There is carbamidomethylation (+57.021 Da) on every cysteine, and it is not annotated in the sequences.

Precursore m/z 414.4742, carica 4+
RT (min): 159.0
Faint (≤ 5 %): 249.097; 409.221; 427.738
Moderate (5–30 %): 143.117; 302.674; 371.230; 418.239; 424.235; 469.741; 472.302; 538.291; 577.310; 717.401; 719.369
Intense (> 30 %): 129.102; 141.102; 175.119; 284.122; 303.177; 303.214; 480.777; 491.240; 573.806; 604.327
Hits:
* KIEMGIEHLLGMQR (confidence 99%)
Modifications: none
Chemical formula: C71H123N21O20S2
Explained intensity: 34%
Bonds covered: 8 of 13
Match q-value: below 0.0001
Source protein: Alpha-2-macroglobulin (yfhM, Q88QC4)
Species: Pseudomonas putida
Observed mass: 1653.868 Da
Order not fixed by the main ion series: K1-E3, G5-E7, G11-M12
Matched peaks:
y1 175.119
y2 303.177
y4 491.240
y5 604.327
y6 717.401
y7^2 427.738
y10^2 577.310
b3 371.230
b8^2 469.741

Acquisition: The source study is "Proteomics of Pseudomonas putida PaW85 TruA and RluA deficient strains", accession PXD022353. The analysed material came from Pseudomonas putida KT2440. Recorded for this sample: strain: PaW85 (KT2440 isogenic); material: whole cells; genotype: rluA deletion; medium: M9 glucose + casamino acids; time: mid-log phase. Proteolysis was carried out with trypsin. Mass spectrometer: LTQ Orbitrap XL.